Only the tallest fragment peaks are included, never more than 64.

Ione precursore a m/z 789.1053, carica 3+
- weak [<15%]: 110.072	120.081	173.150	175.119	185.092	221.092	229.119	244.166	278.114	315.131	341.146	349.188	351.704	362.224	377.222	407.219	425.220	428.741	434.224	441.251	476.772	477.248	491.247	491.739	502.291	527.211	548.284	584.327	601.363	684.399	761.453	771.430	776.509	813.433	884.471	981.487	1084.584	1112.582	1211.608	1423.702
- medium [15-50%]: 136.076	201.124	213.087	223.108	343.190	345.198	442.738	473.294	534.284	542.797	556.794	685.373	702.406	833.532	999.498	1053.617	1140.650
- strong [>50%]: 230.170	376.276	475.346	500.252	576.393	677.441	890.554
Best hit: DK(tmt)PDQADLLSYGGVTTVK(tmt)
Confidence: strong
Not ruled out: K(tmt)DPDQADLLSYGGVTTVK(tmt) (very weak)
The order of two neighbouring residues is in doubt.
Elemental formula: C99[13C]8H175N23[15N]2O34; Calculated monoisotopic mass: 2364.2942 Da; Backbone bonds with an ion: 15 of 17; Protein's organism: Drosophila melanogaster
Peak identities (top candidate):
136.076: imm Y
185.092: internal PD-28
201.124: internal LS
213.087: internal PD
221.092: internal YG
229.119: internal DL
230.170: intact tag
278.114: internal YGG
315.131: internal DQA
341.146: internal PDQ
343.190: b4^2
376.276: y1
407.219: b5^2
434.224: b6-17^2
442.738: b6^2
473.294: b2
475.346: y2
491.247: b7-18^2
491.739: b7-17^2
500.252: b7^2
527.211: internal PDQAD
548.284: b8-17^2
556.794: b8^2
576.393: y3
677.441: y4
685.373: b4
776.509: y5
813.433: b5
833.532: y6
884.471: b6
890.554: y7
981.487: b7-18
999.498: b7
1053.617: y8
1084.584: a8
1112.582: b8
1140.650: y9

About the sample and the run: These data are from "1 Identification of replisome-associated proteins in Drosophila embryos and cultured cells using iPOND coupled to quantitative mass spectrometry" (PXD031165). Source organism: Drosophila melanogaster. Sample details: extract: iPOND streptavidin pull-down of EdU-labelled nascent chromatin; multiplexed conditions: EdU pulse and thymidine chase replicates. Enzymatic digestion was performed using trypsin. The spectra were recorded with HCD fragmentation.